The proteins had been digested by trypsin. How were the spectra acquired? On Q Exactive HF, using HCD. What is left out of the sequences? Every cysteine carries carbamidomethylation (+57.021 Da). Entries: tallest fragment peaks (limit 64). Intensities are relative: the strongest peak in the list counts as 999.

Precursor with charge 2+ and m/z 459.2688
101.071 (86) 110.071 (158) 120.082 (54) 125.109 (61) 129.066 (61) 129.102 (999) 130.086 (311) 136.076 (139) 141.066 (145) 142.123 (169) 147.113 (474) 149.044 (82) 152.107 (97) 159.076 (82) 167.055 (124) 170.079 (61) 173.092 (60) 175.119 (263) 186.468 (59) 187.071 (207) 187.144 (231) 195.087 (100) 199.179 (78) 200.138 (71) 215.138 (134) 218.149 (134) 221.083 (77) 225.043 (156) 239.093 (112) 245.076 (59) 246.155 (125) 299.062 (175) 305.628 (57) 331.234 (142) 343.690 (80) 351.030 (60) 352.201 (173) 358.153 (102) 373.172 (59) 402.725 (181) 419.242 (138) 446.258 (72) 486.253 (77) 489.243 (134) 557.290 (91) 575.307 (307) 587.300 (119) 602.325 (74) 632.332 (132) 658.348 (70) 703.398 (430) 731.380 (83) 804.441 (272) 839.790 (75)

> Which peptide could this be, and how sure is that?
#1 LTKEDLAK - secure, 99%

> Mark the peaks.
129.102 y1-H2O, 130.086 y1-NH3, 147.113 y1, 187.144 a2, 200.138 y2-H2O, 215.138 b2, 218.149 y2, 331.234 y3, 343.690 y6-NH3 2+, 352.201 y6 2+, 373.172 int KED, 402.725 y7 2+, 446.258 y4, 486.253 int KEDL, 557.290 y5-H2O, 575.307 y5, 587.300 b5, 703.398 y6, 804.441 y7